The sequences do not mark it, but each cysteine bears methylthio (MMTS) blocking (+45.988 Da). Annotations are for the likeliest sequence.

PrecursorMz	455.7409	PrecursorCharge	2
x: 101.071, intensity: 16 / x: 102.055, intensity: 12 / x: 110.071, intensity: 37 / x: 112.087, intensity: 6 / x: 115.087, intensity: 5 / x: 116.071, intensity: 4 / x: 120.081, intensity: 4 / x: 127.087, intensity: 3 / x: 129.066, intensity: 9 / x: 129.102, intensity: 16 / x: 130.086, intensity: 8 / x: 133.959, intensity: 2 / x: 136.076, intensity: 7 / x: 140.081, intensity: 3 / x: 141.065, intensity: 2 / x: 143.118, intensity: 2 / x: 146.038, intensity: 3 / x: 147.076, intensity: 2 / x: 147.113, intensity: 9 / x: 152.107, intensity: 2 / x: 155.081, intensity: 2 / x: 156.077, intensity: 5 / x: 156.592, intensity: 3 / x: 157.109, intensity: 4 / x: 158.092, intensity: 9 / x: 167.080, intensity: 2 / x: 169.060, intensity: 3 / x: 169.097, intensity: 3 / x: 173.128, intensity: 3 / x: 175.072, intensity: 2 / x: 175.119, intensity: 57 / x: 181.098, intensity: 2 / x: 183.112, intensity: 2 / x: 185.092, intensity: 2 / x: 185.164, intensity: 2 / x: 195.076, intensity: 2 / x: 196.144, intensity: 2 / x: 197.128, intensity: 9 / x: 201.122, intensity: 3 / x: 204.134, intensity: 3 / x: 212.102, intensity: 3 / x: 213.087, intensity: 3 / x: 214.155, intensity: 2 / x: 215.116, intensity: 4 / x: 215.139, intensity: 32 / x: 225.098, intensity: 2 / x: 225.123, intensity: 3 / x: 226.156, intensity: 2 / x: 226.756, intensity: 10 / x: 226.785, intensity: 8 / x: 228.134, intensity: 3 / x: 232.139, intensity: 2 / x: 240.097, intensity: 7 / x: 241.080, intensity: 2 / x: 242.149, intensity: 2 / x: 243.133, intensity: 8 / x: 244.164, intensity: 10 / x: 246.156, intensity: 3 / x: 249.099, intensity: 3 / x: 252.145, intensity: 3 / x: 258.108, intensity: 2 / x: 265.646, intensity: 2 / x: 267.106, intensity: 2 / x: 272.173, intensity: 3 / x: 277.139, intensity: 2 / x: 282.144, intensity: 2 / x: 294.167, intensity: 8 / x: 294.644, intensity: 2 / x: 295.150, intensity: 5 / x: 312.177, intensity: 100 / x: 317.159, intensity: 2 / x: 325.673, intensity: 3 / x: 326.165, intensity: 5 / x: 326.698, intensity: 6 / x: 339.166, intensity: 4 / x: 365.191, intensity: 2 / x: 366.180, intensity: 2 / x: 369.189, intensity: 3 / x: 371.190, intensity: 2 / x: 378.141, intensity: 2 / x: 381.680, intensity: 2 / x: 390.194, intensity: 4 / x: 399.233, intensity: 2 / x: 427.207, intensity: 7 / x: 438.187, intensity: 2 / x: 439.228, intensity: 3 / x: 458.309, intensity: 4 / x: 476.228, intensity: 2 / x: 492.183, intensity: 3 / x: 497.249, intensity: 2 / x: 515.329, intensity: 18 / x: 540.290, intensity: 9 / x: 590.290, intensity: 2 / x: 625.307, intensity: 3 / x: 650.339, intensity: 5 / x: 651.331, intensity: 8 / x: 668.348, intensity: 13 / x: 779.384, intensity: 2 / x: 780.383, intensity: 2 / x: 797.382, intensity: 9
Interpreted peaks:
m/z 175.119: y1
m/z 312.177: y2
m/z 427.207: y3
m/z 540.290: y4
m/z 668.348: y5
m/z 797.382: y6
m/z 243.133: b2
m/z 371.190: b3
m/z 157.109: y1-H2O
m/z 158.092: y1-NH3
m/z 294.167: y2-H2O
m/z 295.150: y2-NH3
m/z 650.339: y5-H2O
m/z 651.331: y5-NH3
m/z 325.673: y5-H2O++
m/z 326.165: y5-NH3++
m/z 779.384: y6-H2O
m/z 390.194: y6-H2O++
m/z 225.123: b2-H2O
m/z 215.139: a2
m/z 214.155: int QL-CO
m/z 240.097: int EQ-H2O
m/z 242.149: int QL
m/z 258.108: int EQ
m/z 101.071: imm. Q
m/z 102.055: imm. E
m/z 110.071: imm. H
m/z 112.087: imm. R-NH3
Suggested sequence: LEQLDHR
Probability: 99%
PTMs: none
Precursor error: +0.5 ppm
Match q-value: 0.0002
Protein's organism: Homo sapiens
Observed mass: 909.467 Da

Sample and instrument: Source organism: Homo sapiens. Sample conditions: strain: HEK293T; material: whole-cell lysate; extract: none (whole-cell digest); pool: Control-PEROXO and HA-PEROXO cells combined, high pH fractionated. Peptides were generated by digestion with trypsin. These spectra were measured on Q Exactive HF-X.